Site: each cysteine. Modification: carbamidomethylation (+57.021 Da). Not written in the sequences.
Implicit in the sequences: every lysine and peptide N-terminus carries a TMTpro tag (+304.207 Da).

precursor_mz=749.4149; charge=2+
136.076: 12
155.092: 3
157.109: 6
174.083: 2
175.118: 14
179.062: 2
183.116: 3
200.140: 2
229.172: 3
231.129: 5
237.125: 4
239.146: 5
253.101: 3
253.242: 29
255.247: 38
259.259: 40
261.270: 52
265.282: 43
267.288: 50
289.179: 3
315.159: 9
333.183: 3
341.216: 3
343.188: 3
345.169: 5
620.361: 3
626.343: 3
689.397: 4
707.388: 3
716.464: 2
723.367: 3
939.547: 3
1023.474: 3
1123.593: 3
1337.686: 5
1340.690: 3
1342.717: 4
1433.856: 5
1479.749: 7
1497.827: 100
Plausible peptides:
  AINLITYDDR	0.35
  other	0.65
Observed mass: 1496.815 Da
Explained peaks: immonium Y 136.076, y1-H2O 157.109, y1 175.118, b4 716.464, precursor 1497.827

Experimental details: The biological material was derived from Cricetulus griseus. The sample: run type: fraction series; strain: CHO-K1 GS; material: cells; extract: tryptic peptides, high pH reversed-phase fraction; fraction: fraction 2. For digestion, trypsin was used. Source instrument: timsTOF Pro.